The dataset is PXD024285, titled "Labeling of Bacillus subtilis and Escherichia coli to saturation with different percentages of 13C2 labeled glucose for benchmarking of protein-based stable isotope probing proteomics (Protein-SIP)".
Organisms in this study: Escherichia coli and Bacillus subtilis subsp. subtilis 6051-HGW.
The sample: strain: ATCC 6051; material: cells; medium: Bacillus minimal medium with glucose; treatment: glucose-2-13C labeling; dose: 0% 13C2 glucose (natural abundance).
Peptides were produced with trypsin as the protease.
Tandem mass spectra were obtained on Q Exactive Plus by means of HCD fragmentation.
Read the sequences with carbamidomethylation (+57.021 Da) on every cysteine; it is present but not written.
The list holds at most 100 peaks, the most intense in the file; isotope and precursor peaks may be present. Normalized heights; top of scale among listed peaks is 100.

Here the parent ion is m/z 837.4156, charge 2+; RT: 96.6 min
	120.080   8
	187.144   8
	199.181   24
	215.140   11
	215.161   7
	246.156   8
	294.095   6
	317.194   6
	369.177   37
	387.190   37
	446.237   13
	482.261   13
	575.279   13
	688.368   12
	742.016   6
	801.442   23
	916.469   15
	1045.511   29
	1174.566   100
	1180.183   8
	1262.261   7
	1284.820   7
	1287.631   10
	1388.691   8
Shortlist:
  GDITIEEDLIEEAAR: 99%
Matched intensity: 82%; Protein: Phenylalanine--tRNA ligase beta subunit (pheT, P17922); Species: Bacillus subtilis
What each peak is: 187.144 = int(IT-CO), 215.140 = int(IT), 246.156 = y2, 317.194 = y3, 369.177 = b4-H2O, 387.190 = b4, 446.237 = y4, 482.261 = b5-H2O, 575.279 = y5, 688.368 = y6, 801.442 = y7, 916.469 = y8, 1045.511 = y9, 1174.566 = y10, 1287.631 = y11, 1388.691 = y12